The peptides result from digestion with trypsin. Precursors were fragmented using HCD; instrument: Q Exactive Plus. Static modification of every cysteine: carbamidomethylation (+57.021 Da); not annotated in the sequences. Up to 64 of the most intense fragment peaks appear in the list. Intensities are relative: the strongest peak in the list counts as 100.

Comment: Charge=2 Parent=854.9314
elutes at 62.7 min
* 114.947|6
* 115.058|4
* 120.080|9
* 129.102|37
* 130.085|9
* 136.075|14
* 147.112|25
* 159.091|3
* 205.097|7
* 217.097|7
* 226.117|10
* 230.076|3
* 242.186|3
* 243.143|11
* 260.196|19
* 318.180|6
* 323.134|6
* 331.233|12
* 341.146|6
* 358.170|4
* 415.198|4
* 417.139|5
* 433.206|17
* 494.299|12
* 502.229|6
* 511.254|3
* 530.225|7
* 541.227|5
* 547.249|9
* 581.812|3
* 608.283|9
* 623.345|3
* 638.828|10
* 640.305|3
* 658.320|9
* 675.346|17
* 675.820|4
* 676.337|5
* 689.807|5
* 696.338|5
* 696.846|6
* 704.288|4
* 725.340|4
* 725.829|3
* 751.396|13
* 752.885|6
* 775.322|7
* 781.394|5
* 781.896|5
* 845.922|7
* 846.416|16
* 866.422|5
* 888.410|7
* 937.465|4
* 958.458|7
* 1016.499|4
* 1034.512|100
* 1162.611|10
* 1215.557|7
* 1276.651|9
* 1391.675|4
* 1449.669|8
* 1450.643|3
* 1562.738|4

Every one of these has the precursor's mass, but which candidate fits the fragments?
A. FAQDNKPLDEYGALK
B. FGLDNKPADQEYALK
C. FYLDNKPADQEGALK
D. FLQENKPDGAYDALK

Choice B (FGLDNKPADQEYALK). For the b and y ions, the match counts are 8 for A, 29 for B, 8 for C and 8 for D.

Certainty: confident, 99%
Annotated peaks: 120.080 [F immonium], 129.102 [y1-H2O], 130.085 [y1-NH3], 136.075 [Y immonium], 147.112 [y1], 205.097 [b2], 230.076 [int. DN], 242.186 [y2-H2O], 243.143 [int. NK], 260.196 [y2], 318.180 [b3], 331.233 [y3], 358.170 [int. DNK], 415.198 [b4-H2O], 433.206 [b4], 494.299 [y4], 530.225 [b5-NH3], 541.227 [int. PADQE], 547.249 [b5], 581.812 [y10²⁺], 608.283 [b11²⁺], 623.345 [y5], 638.828 [y11²⁺], 658.320 [b6-NH3], 675.346 [b6], 689.807 [b12²⁺], 696.338 [y12²⁺], 696.846 [y12²⁺ 13C], 704.288 [int. PADQEY], 725.340 [b13²⁺], 751.396 [y6], 752.885 [y13²⁺], 781.394 [y14²⁺], 781.896 [y14²⁺ 13C], 845.922 [precursor-H2O²⁺], 846.416 [precursor-NH3²⁺], 866.422 [y7], 937.465 [y8], 958.458 [b9], 1016.499 [y9-H2O], 1034.512 [y9], 1162.611 [y10], 1215.557 [b11], 1276.651 [y11], 1391.675 [y12], 1449.669 [b13], 1562.738 [b14]